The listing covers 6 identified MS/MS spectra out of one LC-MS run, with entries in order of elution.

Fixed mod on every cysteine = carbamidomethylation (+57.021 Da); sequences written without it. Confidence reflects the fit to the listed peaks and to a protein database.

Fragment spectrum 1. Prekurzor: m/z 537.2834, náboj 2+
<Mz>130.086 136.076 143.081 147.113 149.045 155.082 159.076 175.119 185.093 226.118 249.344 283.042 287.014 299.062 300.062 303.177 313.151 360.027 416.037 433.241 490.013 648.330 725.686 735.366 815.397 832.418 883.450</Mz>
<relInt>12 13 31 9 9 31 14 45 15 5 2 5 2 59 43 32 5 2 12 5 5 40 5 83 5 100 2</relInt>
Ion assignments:
y1-17: 130.086
b2: 143.081
y1: 147.113
internal-AS: 159.076
internal-PS: 185.093
internal-PSGA: 313.151
y4: 433.241
y7: 648.330
y8: 735.366
y9-17: 815.397
y9: 832.418
Matches:
#1 AAVPSGASTGQK (0.99)

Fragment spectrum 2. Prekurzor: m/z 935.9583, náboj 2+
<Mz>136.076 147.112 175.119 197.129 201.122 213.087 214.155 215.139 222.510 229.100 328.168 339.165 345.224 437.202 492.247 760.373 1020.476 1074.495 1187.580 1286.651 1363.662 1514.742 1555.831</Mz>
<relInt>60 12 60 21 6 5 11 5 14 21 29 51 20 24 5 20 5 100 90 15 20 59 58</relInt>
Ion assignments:
Imm-Y: 136.076
y1: 175.119
internal-DP: 213.087
a2: 214.155
internal-PM: 229.100
internal-PMV: 328.168
b3-18: 339.165
y3: 345.224
b4-17: 437.202
y6: 760.373
y9: 1074.495
y10: 1187.580
y11: 1286.651
y13: 1514.742
Matches:
#1 QLDPMVLGQEHYDVAR (0.90)

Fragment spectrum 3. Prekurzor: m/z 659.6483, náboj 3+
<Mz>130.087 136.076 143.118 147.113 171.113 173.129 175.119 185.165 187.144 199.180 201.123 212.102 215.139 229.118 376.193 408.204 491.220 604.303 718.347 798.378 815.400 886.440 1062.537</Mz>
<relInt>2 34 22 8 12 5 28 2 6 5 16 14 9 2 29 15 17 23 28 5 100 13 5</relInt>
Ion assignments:
a2: 143.118
b2: 171.113
internal-LS-28: 173.129
y1: 175.119
internal-LS: 201.123
internal-PN: 212.102
internal-LD: 229.118
y3: 376.193
y7^2+: 408.204
y4: 491.220
y5: 604.303
y6: 718.347
y7-17: 798.378
y7: 815.400
y8: 886.440
Matches:
#1 GLSTGLGDEGGFAPNLDSNR (0.90)

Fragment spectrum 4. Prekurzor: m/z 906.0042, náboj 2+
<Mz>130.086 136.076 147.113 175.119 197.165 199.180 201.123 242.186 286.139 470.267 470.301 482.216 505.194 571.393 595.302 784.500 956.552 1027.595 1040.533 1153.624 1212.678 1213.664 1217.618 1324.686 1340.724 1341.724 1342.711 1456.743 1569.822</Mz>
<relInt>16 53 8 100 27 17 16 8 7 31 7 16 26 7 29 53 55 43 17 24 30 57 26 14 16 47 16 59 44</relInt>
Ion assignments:
y1: 175.119
b2: 242.186
y9-17^2+: 470.267
b4: 470.301
y5: 571.393
y7: 784.500
y9: 956.552
y10: 1027.595
y12: 1212.678
y13-17: 1324.686
y13: 1341.724
y14: 1456.743
y15: 1569.822
Matches:
#1 KILDEGQAGDNVGLLLR (0.99)

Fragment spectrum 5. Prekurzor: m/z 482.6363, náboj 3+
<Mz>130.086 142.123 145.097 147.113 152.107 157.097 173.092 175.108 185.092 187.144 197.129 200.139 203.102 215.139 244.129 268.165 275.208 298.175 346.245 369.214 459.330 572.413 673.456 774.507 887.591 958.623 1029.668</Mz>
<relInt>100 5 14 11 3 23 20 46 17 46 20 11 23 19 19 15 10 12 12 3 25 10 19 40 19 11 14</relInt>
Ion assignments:
y1-17: 130.086
internal-TA-28: 145.097
y1: 147.113
internal-TA: 173.092
a2: 175.108
b2-18: 185.092
internal-TL-28: 187.144
internal-TL-18: 197.129
internal-AK: 200.139
b2: 203.102
internal-TL: 215.139
internal-TAA: 244.129
y2: 275.208
b3-18: 298.175
y3: 346.245
y4: 459.330
y5: 572.413
y6: 673.456
y7: 774.507
y8: 887.591
y9: 958.623
y10: 1029.668
Matches:
#1 TTLTAALTTILAKK (0.99)

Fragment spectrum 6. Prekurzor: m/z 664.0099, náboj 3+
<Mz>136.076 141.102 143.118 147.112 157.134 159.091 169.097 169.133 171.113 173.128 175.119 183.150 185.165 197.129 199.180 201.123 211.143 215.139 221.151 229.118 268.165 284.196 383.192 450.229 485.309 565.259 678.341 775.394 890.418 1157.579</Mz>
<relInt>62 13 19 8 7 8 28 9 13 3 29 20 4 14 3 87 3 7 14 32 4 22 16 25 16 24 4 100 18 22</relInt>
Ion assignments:
Imm-Y: 136.076
internal-PA-28: 141.102
internal-LG-28: 143.118
internal-PA: 169.097
internal-LG: 171.113
y1: 175.119
internal-PL-28: 183.150
a2: 201.123
internal-PL: 211.143
b2: 229.118
internal-PAV: 268.165
internal-LGI: 284.196
internal-PAVD: 383.192
y4: 450.229
y5: 565.259
y6: 678.341
y7: 775.394
y8: 890.418
y11: 1157.579
Matches:
#1 DIASLGIYPAVDPLDSTSR (0.90)

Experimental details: The digestion used trypsin. These spectra were measured on Q Exactive.